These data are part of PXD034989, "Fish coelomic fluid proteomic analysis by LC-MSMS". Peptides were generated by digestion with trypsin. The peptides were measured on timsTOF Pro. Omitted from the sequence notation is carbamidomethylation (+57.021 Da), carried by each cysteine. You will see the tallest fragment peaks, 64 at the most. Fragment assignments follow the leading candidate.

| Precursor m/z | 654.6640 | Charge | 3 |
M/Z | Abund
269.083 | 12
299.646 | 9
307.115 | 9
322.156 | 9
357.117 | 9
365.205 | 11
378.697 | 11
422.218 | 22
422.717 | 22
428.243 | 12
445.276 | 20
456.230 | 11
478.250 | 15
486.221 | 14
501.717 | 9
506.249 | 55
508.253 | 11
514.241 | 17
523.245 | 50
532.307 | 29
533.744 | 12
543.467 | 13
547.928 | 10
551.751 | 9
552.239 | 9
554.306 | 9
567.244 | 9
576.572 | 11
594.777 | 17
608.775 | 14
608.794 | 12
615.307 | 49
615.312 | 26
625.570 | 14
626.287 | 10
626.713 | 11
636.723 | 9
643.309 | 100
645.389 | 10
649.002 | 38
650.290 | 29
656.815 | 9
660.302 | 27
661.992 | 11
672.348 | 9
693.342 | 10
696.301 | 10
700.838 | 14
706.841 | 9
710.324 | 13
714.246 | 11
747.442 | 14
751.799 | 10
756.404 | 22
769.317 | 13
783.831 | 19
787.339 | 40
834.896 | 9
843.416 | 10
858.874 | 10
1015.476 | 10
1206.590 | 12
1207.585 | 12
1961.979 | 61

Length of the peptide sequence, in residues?
Its length is 17 residues.

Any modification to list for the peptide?
No reportable modification.

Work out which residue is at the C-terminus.
The residue is lysine (K).

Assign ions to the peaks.
445.276 is y4; 532.307 is y5; 645.389 is y6; 1206.590 is y12; 506.249 is b3; 643.309 is b4; 322.156 is b4(2+); 378.697 is b5(2+); 843.416 is b6; 422.218 is b6(2+); 523.245 is b8(2+); 551.751 is b9(2+); 608.775 is b10(2+); 428.243 is y4-NH3; 365.205 is y7-NH3(2+); 508.253 is y10-NH3(2+); 626.287 is b4-NH3; 514.241 is b8-H2O(2+); 650.290 is b11-H2O(2+); 706.841 is b12-H2O(2+); 478.250 is a3; 615.312 is a4; 1961.979 is precursor; 422.717 is b6(2+) isotope; 1207.585 is y12 isotope

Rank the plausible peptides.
{"RYWHLSSDGNTLSQGIK": "99%"}